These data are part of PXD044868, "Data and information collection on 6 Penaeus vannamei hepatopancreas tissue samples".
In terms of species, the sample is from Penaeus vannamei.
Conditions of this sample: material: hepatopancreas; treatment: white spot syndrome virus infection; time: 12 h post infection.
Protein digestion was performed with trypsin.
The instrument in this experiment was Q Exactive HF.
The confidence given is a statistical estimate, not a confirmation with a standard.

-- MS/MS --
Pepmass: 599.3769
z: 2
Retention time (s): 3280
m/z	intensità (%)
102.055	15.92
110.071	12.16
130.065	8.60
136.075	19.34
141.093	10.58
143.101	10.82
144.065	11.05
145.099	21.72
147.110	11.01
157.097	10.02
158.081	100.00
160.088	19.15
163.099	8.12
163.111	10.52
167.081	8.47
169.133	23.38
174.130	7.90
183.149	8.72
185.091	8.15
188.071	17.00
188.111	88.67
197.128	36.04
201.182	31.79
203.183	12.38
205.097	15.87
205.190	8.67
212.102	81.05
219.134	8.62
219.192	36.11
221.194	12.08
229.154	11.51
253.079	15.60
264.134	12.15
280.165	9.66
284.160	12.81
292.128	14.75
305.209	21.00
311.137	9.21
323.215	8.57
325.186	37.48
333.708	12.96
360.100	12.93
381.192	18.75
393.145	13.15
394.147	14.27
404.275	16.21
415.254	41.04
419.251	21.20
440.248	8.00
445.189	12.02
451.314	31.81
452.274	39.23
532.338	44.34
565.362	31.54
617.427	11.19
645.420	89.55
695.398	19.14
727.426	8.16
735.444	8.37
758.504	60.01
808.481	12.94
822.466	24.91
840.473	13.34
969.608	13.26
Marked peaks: {"b3": 645.420, "b4": 758.504, "b2": 532.338, "y3-H2O": 325.186, "b1": 419.251, "tag ion": 305.209, "y2": 229.154, "a3": 617.427, "y4": 440.248}
Potential peptides: {"[iTRAQ8plex]-NLLIPNLP": "fairly confident, 95%"}
Mods: an iTRAQ 8-plex tag on the N-terminus | Elemental formula: C49[13C]7H96N13[15N]O14 | Theoretical neutral mass: 1196.7436 Da | Share of listed intensity explained: 22% | Backbone bonds with an ion: 5 of 7 | Stretches of unproven order: P5-N6, L7-P8